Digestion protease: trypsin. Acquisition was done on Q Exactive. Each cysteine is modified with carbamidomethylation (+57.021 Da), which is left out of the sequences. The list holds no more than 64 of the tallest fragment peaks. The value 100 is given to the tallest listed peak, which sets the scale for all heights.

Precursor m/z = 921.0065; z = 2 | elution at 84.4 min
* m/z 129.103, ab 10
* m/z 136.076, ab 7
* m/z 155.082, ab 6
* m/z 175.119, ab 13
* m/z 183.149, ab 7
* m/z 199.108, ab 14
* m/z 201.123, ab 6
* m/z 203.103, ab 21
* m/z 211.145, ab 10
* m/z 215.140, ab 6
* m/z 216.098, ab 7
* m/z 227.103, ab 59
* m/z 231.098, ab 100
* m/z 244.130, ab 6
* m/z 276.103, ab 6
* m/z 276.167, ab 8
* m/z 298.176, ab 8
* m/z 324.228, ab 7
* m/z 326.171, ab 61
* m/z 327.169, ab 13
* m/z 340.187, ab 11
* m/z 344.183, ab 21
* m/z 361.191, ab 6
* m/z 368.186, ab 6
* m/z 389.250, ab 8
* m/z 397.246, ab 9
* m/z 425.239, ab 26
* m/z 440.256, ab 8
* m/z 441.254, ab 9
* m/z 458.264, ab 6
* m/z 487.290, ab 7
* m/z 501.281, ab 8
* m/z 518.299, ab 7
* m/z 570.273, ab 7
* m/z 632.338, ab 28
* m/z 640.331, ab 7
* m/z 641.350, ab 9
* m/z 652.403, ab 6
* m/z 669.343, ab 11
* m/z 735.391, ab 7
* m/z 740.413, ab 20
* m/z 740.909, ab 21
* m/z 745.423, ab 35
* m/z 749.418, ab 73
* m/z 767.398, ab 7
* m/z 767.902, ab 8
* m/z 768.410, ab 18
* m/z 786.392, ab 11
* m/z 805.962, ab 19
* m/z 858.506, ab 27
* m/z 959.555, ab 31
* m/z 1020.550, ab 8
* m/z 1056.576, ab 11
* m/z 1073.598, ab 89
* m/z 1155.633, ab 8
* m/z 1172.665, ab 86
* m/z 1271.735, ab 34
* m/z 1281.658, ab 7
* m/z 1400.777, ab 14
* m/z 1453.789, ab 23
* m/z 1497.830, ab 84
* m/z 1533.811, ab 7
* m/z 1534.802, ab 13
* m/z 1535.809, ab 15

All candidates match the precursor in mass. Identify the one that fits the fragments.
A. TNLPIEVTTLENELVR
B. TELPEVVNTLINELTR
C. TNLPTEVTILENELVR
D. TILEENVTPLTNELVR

TELPEVVNTLINELTR, listed as B. The number of matched b and y ions is 2 for A, 20 for B, 2 for C and 2 for D.

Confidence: confident, 99%
Peak labels:
ion	m/z
y1	175.119
y2	276.167
y3	389.250
y4	518.299
y5	632.338
y6	745.423
y7	858.506
y8	959.555
y9	1073.598
y10	1172.665
y11	1271.735
y12	1400.777
y13	1497.830
y13++	749.418
y14++	805.962
b2	231.098
b3	344.183
b5	570.273
b6	669.343
b7	768.410
y9-NH3	1056.576
y10-NH3	1155.633
y13-H2O++	740.413
y13-NH3++	740.909
b3-H2O	326.171
a2	203.103
a6	641.350
internal LP-CO	183.149
internal PE-CO	199.108
internal LP	211.145
internal TL	215.140
internal NT	216.098
internal PE	227.103
internal ELP	340.187
internal PEVV	425.239
internal PEVVNT	640.331
b3-H2O isotope	327.169